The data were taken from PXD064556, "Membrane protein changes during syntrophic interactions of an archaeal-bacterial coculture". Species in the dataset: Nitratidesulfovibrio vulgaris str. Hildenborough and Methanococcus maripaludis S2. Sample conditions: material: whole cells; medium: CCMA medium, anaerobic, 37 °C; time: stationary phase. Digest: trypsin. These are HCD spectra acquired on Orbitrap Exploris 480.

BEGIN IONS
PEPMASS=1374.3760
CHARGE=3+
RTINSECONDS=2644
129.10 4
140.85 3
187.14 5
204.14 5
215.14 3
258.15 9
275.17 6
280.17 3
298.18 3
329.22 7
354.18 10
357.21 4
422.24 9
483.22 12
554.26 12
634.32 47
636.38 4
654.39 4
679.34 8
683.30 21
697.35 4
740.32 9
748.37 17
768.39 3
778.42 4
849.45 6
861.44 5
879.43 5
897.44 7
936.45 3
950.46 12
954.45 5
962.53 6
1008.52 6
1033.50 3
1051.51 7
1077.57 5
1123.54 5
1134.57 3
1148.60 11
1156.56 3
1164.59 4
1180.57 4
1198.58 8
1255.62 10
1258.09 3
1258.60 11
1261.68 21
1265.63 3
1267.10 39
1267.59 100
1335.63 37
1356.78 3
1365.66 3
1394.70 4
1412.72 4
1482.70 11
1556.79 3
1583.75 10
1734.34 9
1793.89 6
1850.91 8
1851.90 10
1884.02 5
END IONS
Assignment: SLGVPTVPGSDKPIYDELEAEKVAQSLYEFQEQQGIR
Chance of being right: 0.60
Precursor neutral mass: 4120.106 Da
Ions assigned: b3 258.15, a4 329.22, b4 357.21, b7-H2O 636.38, b7 654.39, y11-NH3(2+) 697.35, y9 1134.57, b27(2+) 1412.72, y30(2+) 1734.34
Apparently also in the isolation window: TIPAGQEAEGPITFPDDFLNPDFAGK, charge 2, m/z 1374.17; its peaks: y2 204.14, b2 215.14, y3 275.17, y4 422.24, y6 634.32, y7 748.37, b8 768.39, b9 897.44, b10 954.45, y9 1008.52, b11 1051.51, y10 1123.54, b12 1164.59, y12 1335.63, y13 1482.70, y14 1583.75, y16 1793.89, y17 1850.91